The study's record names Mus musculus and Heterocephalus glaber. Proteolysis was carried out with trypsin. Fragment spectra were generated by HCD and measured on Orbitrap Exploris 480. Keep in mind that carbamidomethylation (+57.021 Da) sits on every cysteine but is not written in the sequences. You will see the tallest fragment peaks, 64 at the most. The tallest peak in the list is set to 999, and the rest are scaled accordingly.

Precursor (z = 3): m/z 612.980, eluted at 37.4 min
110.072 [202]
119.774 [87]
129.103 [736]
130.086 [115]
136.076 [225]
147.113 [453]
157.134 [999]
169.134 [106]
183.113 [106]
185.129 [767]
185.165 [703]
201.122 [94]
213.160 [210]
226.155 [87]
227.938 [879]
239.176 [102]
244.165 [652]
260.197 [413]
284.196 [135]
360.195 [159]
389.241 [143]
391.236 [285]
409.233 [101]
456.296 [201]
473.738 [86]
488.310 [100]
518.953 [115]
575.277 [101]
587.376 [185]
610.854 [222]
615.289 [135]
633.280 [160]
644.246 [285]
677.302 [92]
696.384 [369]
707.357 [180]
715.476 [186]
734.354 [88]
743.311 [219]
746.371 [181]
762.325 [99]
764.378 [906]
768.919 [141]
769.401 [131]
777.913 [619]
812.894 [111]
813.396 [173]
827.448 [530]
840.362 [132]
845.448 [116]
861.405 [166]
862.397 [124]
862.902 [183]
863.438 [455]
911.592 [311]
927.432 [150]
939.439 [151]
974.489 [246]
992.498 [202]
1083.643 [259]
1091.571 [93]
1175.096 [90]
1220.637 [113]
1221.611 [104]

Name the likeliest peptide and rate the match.
IVM(ox)EKEVEVGGCVFPK
Certainty: 99%
Could also be: none found

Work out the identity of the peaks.
- 147.113: y1 +K
- 244.165: y2 +P
- 391.236: y3 +F
- 707.357: y6 +GCV
- 764.378: y7 +G
- 863.438: y8 +V
- 992.498: y9 +E
- 1091.571: y10 +V
- 812.894: y14²⁺
- 213.160: b2 +IV
- 360.195: b3 +M(ox)
- 746.371: b6 +EKE
- 845.448: b7 +V
- 974.489: b8 +E
- 129.103: y1-H2O
- 130.086: y1-NH3
- 226.155: y2-H2O
- 827.448: b7-H2O
- 185.165: a2
- 813.396: y14²⁺+i
Likely co-fragmented peptide: ALVYGNHGDPVKVVELK (3+, m/z 613.35): b2 185.129, y2 260.197, b3 284.196, y3 389.241, y4 488.310, y5 587.376, y6 715.476, y8 911.592, b9 927.432, y10 1083.643